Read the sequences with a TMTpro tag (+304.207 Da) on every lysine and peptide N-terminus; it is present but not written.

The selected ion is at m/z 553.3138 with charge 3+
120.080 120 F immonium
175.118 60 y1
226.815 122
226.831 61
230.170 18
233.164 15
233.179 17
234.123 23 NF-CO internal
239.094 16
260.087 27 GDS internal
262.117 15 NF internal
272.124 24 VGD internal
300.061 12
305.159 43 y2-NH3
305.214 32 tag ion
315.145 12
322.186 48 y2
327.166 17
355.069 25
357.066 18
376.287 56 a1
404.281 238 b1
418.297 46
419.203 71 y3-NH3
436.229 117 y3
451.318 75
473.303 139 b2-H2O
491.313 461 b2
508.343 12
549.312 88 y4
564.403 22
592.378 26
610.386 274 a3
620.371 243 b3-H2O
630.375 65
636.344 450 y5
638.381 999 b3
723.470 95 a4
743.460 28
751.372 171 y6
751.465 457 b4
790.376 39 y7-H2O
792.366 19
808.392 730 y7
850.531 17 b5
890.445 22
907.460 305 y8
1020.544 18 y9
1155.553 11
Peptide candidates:
1. VSFIVGDSLNFR, probability 99%
Molecular formula: C70[13C]7H121N17[15N]2O21; Theoretical neutral mass: 1656.9160 Da; Error: +2.2 ppm; Share of listed intensity explained: 89%; Bond coverage: 11 of 11; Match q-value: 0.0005; From protein: Citrate synthase (citZ, Q6MQB4); Observed mass: 1656.920 Da; Order not shown by the fragments: none

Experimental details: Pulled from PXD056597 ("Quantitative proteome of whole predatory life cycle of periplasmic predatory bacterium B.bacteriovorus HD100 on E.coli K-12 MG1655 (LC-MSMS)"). Organism of origin: Bdellovibrio bacteriovorus HD100. Sample conditions: strain: HD100 and K-12 MG1655; material: cell pellet; genotype: wild type; medium: Ca/HEPES buffer. Enzyme: trypsin. Run on Orbitrap Fusion Lumos.